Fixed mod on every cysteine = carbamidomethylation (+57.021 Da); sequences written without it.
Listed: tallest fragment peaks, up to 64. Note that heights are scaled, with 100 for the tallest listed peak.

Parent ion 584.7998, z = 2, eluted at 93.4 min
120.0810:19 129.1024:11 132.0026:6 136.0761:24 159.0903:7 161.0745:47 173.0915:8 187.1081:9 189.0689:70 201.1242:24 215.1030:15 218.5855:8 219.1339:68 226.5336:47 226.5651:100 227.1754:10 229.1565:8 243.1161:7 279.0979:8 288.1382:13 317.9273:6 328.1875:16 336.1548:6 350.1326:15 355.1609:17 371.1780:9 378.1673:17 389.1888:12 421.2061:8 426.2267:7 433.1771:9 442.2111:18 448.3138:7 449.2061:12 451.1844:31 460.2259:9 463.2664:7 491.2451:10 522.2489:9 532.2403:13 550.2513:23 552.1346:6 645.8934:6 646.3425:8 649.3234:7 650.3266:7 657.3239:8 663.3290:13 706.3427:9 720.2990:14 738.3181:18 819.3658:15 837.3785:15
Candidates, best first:
- GMVTAYDVILS (very strong)
Modifications: none; Molecular formula: C52H85N11O17S; Monoisotopic mass: 1167.5846 Da; Error: +0.4 ppm; Protein match: Uncharacterized protein (CBS1_07155, A0AAE5XCQ6); Organism: Fervidobacterium changbaicum; Neutral mass: 1167.585 Da; Cleavage: one end was not made by the enzyme
Assignments:
219.1339: y2
189.0689: b2
288.1382: b3
389.1888: b4
460.2259: b5
738.3181: b7
837.3785: b8
201.1242: y2-H2O
371.1780: b4-H2O
442.2111: b5-H2O
720.2990: b7-H2O
819.3658: b8-H2O
161.0745: a2
328.1875: int. DVI
336.1548: int. TAY
350.1326: int. AYD
378.1673: int. YDV
449.2061: int. AYDV
451.1844: int. TAYD
136.0761: imm Y

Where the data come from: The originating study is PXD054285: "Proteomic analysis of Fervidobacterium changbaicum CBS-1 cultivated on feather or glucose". The specimen is from Fervidobacterium changbaicum. Experimental condition: strain: CBS-1; genome: CP026721. Digest: trypsin. Instrument for these spectra: Orbitrap Exploris 480.